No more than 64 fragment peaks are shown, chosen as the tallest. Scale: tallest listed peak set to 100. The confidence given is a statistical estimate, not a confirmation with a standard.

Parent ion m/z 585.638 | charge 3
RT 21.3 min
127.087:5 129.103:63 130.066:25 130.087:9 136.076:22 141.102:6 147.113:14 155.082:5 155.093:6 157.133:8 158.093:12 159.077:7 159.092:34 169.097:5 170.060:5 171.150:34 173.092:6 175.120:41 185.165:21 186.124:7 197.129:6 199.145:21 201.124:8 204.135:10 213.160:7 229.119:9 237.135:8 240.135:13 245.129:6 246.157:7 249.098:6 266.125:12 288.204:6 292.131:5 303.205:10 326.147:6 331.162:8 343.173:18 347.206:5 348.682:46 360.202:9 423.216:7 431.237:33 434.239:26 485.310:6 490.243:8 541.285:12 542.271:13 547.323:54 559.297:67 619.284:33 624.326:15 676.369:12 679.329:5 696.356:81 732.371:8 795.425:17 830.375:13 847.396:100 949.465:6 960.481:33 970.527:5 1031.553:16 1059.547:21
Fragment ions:
  158.09 y1-NH3
  175.12 y1
  185.17 int(LV-CO)
  201.12 int(LD-CO)
  213.16 int(LV)
  229.12 int(LD)
  237.14 int(VH)
  246.16 y2
  266.13 int(HQ)
  326.15 b3-NH3
  343.17 b3
  348.68 y6++
  360.20 y3
  431.24 y4
  490.24 b4
  542.27 y5-NH3
  559.30 y5
  619.28 b5
  624.33 y11-H2O++
  679.33 y6-NH3
  696.36 y6
  732.37 b6
  795.43 y7
  830.38 b7-NH3
  847.40 b7
  960.48 b8
  1031.55 a9
  1059.55 b9
Proposed peptide: RADFELDLVHQANAR, probability 99%
Chemical formula: C75H119N25O24; Calculated monoisotopic mass: 1753.8860 Da; Bond coverage: 12 of 14; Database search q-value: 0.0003; Species: Nitrospira moscoviensis; Neutral mass: 1753.892 Da; Order not shown by the fragments: R1-D3

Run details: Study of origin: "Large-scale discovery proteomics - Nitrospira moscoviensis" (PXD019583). The sample was taken from Nitrospira moscoviensis. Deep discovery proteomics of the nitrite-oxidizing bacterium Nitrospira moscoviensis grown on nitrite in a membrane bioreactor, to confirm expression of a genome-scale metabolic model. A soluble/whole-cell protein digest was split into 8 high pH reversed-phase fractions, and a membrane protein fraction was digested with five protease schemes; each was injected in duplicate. Soluble proteins: bead/sonication lysis, TCA precipitation, urea, DTT/IAM, trypsin, high pH RP fractionation (8 fractions). Membranes: French press, ultracentrifugation, DDM solubilisation, LysC/trypsin/chymotrypsin digests, Oasis HLB. Nano-LC DDA on Q Exactive Plus, duplicate injections. The sample: strain: M-1; genome: NZ_CP011801.1; material: cells; medium: NOB mineral salts medium with nitrite; setting: membrane bioreactor, steady state; extract: membrane protein fraction (DDM solubilised). The proteins were cleaved with trypsin.